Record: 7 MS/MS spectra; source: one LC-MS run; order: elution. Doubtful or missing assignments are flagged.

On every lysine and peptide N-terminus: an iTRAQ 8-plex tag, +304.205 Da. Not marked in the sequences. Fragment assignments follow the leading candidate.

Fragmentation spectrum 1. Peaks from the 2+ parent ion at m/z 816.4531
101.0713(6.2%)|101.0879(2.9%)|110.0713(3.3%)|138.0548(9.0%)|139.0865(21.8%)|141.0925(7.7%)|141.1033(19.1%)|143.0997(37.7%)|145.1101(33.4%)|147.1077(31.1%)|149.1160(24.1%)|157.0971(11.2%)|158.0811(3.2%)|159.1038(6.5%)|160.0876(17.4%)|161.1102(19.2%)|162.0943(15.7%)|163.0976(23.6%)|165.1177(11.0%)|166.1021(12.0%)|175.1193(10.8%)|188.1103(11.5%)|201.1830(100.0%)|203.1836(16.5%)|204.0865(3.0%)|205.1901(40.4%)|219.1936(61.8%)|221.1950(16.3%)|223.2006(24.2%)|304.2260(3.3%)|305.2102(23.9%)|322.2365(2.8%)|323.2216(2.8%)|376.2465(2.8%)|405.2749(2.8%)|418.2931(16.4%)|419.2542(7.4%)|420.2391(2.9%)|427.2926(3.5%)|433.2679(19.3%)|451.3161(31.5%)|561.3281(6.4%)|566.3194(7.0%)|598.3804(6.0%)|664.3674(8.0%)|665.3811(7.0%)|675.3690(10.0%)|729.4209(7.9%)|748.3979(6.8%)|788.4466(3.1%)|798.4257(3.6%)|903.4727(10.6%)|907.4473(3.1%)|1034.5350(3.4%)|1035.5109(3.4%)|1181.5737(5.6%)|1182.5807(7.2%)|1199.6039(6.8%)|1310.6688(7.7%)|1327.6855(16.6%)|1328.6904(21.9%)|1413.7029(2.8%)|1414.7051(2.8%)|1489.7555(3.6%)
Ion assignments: 451.3161 y1 +K; 598.3804 y2 +F; 729.4209 y3 +M; 433.2679 b1 +Q; 561.3281 b2 +Q; 675.3690 b3 +N; 788.4466 b4 +L; 903.4727 b5 +D; 1034.5350 b6 +M; 1181.5737 b7 +F; 1182.5807 y7-NH3; 405.2749 a1; 101.0713 imm. Q; 305.2102 cleaved tag
Assignment: QQNLDMFK
Certainty: 90%
Runners-up: none
Protein's organism: Acanthochromis polyacanthus
Order taken from the database: none

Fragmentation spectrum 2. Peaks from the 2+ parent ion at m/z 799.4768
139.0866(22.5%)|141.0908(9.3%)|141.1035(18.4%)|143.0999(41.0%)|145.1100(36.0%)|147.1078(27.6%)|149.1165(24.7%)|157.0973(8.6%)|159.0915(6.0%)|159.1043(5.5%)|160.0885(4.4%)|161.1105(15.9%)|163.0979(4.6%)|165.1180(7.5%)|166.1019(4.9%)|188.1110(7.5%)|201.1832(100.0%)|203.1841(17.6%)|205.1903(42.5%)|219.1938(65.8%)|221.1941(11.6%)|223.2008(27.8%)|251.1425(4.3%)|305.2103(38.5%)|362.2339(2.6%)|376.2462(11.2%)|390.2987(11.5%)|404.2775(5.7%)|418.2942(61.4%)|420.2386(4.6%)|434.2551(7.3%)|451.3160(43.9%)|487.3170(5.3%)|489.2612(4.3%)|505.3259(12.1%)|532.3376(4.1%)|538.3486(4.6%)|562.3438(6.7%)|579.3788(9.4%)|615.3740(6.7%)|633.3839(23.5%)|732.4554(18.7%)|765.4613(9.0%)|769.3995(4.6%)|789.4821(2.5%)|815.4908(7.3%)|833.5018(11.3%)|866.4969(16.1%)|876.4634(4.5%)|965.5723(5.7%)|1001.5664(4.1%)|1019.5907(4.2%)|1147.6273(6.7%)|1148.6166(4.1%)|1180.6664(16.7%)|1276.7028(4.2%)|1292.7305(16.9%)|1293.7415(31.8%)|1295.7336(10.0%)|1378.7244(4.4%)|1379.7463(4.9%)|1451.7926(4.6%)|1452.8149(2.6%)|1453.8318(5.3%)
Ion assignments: 451.3160 y1 +K; 579.3788 y2 +Q; 765.4613 y3 +W; 866.4969 y4 +T; 965.5723 y5 +V; 1180.6664 y7 +SQ; 418.2942 b1 +I; 505.3259 b2 +S; 633.3839 b3 +Q; 732.4554 b4 +V; 833.5018 b5 +T; 1019.5907 b6 +W; 1147.6273 b7 +Q; 562.3438 y2-NH3; 487.3170 b2-H2O; 615.3740 b3-H2O; 815.4908 b5-H2O; 1001.5664 b6-H2O; 390.2987 a1; 159.0915 imm. W; 305.2103 cleaved tag
Assignment: ISQVTWQK
Certainty: 99%
Runners-up: none
Order taken from the database: none

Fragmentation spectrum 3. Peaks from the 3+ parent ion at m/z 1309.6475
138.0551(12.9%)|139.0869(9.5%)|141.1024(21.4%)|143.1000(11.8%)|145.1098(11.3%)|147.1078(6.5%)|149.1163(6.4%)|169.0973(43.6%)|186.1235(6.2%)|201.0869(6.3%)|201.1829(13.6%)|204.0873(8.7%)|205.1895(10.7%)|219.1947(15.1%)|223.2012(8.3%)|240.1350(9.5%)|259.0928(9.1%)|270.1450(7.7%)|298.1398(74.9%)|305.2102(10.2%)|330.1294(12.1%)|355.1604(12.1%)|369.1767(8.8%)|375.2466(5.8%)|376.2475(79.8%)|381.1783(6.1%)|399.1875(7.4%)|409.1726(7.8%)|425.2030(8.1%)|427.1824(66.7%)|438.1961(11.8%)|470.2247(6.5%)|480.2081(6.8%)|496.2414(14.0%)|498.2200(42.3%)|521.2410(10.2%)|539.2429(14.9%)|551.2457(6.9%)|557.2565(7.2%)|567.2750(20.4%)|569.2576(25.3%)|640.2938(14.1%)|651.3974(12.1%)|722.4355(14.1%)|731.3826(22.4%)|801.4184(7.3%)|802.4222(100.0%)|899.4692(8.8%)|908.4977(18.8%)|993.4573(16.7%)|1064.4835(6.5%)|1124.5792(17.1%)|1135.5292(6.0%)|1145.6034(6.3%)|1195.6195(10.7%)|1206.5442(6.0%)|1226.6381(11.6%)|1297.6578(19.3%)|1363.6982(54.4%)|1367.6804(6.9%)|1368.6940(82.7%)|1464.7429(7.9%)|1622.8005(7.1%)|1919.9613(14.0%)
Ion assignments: 651.3974 y3 +KAE; 722.4355 y4 +A; 908.4977 y6 +GE; 1124.5792 y8 +SE; 1195.6195 y9 +A; 1363.6982 y11 +PA; 1464.7429 y12 +T; 1622.8005 y14 +GT; 1919.9613 y17 +PAE; 376.2475 b1 +A; 731.3826 b4 +PEE; 802.4222 b5 +A; 899.4692 b6 +P; 1226.6381 b9 +PTE; 1297.6578 b10 +A; 1368.6940 b11 +A; 201.0869 y2-H2O; 141.1024 internal AP-CO; 169.0973 internal AP; 240.1350 internal AAP; 259.0928 internal EE; 270.1450 internal TPA; 298.1398 internal EAP; 330.1294 internal EEA; 355.1604 internal PAEG; 369.1767 internal EAAP; 399.1875 internal PTEA; 425.2030 internal PPTE; 427.1824 internal PEEA; 470.2247 internal PTEAA; 496.2414 internal PPTEA; 498.2200 internal PAEEA; 557.2565 internal PAEGTT; 567.2750 internal PPTEAA; 569.2576 internal PAEEAA; 305.2102 cleaved tag
Assignment: APEEAPPTEAAPAEEAAAPAEGTTPAASEGEAKAE
Certainty: 90%
Runners-up: none
Protein's organism: Acanthochromis polyacanthus
Order taken from the database: P2-E4, P7-E9, P12-A18, P19-E21, G22-T23, P25-A26, S28-E29, G30-E31, K33-E35

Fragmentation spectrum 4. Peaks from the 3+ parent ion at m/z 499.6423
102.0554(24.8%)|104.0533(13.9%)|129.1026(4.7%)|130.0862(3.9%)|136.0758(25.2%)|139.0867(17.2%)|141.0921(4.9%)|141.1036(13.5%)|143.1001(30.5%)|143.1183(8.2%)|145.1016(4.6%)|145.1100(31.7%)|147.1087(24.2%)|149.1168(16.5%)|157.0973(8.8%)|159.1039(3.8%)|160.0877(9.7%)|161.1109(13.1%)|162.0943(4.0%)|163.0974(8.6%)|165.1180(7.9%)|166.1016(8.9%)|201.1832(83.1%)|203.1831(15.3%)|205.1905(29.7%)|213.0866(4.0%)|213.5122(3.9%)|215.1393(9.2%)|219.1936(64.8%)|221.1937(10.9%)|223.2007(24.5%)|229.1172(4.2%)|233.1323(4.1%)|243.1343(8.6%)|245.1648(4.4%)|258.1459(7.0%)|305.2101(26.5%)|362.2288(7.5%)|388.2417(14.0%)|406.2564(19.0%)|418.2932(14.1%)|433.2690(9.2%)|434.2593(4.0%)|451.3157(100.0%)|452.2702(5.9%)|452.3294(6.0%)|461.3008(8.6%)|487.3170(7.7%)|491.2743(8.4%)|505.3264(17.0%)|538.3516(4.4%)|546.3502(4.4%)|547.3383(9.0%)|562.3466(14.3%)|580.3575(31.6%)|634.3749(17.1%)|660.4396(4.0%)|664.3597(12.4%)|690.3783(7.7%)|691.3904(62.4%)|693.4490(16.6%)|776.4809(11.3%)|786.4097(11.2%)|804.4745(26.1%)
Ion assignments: 451.3157 y1 +K; 580.3575 y2 +E; 693.4490 y3 +L; 406.2564 b1 +T; 505.3264 b2 +V; 634.3749 b3 +E; 691.3904 b4 +G; 804.4745 b5 +L; 562.3466 y2-H2O; 487.3170 b2-H2O; 776.4809 a5; 102.0554 imm. E; 305.2101 cleaved tag
Assignment: TVEGLLEK
Certainty: 99%
Runners-up: none
Order taken from the database: none

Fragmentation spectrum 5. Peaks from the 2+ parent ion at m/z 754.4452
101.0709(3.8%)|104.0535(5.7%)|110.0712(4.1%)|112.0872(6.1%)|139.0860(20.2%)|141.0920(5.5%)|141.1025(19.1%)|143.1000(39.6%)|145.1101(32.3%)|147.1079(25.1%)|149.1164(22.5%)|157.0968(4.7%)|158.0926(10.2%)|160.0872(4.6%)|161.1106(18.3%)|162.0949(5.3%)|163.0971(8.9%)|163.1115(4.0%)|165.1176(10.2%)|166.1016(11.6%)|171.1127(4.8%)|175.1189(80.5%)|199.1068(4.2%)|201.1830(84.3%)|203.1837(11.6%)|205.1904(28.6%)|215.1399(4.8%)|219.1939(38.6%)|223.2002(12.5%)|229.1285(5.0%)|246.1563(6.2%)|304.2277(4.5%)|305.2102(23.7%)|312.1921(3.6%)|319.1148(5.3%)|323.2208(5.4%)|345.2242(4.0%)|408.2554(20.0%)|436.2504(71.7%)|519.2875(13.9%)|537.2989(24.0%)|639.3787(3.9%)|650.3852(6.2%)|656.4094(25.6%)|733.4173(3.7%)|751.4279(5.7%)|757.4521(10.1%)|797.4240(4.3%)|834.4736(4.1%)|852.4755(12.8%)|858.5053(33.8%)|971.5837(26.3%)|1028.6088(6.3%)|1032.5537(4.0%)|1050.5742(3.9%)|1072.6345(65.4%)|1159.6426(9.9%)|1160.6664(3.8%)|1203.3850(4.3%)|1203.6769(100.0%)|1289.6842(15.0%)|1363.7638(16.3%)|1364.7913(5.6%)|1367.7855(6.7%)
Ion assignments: 175.1189 y1 +R; 246.1563 y2 +A; 345.2242 y3 +V; 656.4094 y6 +PTI; 757.4521 y7 +T; 858.5053 y8 +T; 971.5837 y9 +L; 1072.6345 y10 +T; 436.2504 b1 +M; 537.2989 b2 +T; 650.3852 b3 +L; 751.4279 b4 +T; 852.4755 b5 +T; 1050.5742 b7 +PT; 158.0926 y1-NH3; 229.1285 y2-NH3; 639.3787 y6-NH3; 519.2875 b2-H2O; 733.4173 b4-H2O; 834.4736 b5-H2O; 1032.5537 b7-H2O; 408.2554 a1; 171.1127 internal VA; 199.1068 internal TP; 215.1399 internal TL; 312.1921 internal PTI; 104.0535 imm. M; 112.0872 imm. R-NH3; 305.2102 cleaved tag
Assignment: MTLTTPTIVAR
Certainty: 99%
Runners-up: none
Protein's organism: Acanthochromis polyacanthus
Order taken from the database: P6-T7

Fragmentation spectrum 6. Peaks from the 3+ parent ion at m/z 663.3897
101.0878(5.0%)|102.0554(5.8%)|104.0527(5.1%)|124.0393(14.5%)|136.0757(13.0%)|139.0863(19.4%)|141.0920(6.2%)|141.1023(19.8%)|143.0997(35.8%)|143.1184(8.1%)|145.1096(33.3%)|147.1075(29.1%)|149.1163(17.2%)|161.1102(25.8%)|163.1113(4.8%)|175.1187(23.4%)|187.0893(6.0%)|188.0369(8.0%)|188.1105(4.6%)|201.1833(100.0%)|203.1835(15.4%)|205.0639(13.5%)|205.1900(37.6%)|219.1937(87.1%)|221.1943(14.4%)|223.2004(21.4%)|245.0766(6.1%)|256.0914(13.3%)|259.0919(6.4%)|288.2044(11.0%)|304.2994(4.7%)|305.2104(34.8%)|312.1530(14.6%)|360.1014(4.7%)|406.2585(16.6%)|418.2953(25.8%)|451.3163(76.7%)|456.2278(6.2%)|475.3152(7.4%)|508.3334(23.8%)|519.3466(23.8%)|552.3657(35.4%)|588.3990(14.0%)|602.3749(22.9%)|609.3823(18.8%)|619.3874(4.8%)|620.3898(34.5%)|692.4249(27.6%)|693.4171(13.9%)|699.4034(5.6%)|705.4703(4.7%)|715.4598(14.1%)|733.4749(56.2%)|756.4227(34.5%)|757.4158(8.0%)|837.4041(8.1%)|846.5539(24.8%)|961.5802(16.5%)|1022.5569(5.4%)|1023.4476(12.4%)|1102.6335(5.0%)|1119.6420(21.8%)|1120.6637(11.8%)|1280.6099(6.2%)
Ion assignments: 451.3163 y1 +K; 552.3657 y2 +T; 699.4034 y3 +M(ox); 756.4227 y4 +G; 406.2585 b1 +T; 519.3466 b2 +L; 620.3898 b3 +T; 733.4749 b4 +L; 846.5539 b5 +I; 961.5802 b6 +D; 1119.6420 b8 +TG; 692.4249 y4-CH4SO; 602.3749 b3-H2O; 715.4598 b4-H2O; 104.0527 imm. M; 305.2104 cleaved tag
Assignment: TLTLIDTGIGM(ox)TK
Certainty: 99%
Runners-up: none
Order taken from the database: T7-G8

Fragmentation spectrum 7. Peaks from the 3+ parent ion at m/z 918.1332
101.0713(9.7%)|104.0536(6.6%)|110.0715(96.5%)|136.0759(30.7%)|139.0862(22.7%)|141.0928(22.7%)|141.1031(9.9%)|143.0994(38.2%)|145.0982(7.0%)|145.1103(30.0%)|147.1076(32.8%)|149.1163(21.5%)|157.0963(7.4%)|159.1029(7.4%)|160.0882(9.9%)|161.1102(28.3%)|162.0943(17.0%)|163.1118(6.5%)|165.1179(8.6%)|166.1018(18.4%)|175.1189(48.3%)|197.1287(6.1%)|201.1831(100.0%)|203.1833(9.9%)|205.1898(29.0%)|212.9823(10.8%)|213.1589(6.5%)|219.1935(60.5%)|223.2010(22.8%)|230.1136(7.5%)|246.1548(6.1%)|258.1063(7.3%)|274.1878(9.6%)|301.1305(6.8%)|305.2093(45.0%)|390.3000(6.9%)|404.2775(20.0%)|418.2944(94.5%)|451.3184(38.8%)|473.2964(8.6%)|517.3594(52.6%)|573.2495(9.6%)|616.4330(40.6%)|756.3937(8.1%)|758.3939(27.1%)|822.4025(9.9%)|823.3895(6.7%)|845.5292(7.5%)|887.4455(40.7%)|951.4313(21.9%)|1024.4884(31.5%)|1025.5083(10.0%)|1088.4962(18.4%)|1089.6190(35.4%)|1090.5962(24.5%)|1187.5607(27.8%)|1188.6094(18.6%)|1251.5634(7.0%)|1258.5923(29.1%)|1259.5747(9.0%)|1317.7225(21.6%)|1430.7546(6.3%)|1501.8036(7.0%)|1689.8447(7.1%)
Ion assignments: 175.1189 y1 +R; 246.1548 y2 +A; 822.4025 y7; 951.4313 y8 +E; 1088.4962 y9 +H; 1251.5634 y10 +Y; 418.2944 b1 +L; 517.3594 b2 +V; 616.4330 b3 +V; 845.5292 b5 +TQ; 1089.6190 b7 +ED; 1317.7225 b9 +VE; 1188.6094 b18(2+); 758.3939 y7-CH4SO; 887.4455 y8-CH4SO; 1187.5607 y10-CH4SO; 1258.5923 y11-CH4SO; 823.3895 y14-H2O(2+); 390.3000 a1; 101.0713 imm. Q; 104.0536 imm. M; 110.0715 imm. H; 136.0759 imm. Y
Assignment: LVVTQEDVELAYHEAM(ox)INMAR
Certainty: 80%
Runners-up: LVVTQEDVELAYHEAMINM(ox)AR [20%]
Protein's organism: Acanthochromis polyacanthus

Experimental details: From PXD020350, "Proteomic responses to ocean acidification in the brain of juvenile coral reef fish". Sampled organism(s): Acanthochromis polyacanthus. The study examines how elevated CO2 (short-term, long-term developmental and inter-generational exposure) affects the brain proteome of 5-week-old juvenile spiny damselfish whose parents were either behaviourally sensitive or tolerant to elevated CO2. Pools of three brains per treatment and parental phenotype were labelled with iTRAQ 8-plex, giving two experiments (two family lines) each mixing four CO2 treatments for two parental phenotypes. Sample details: material: whole brain; time: juvenile, 5 weeks old; extract: protein, tryptic peptides, SCX fractionated; mixed channels: control and elevated CO2 (short-term, long-term, inter-generational) for sensitive and tolerant parental phenotypes. Digestion protease: trypsin. Instrument for these spectra: Q Exactive HF.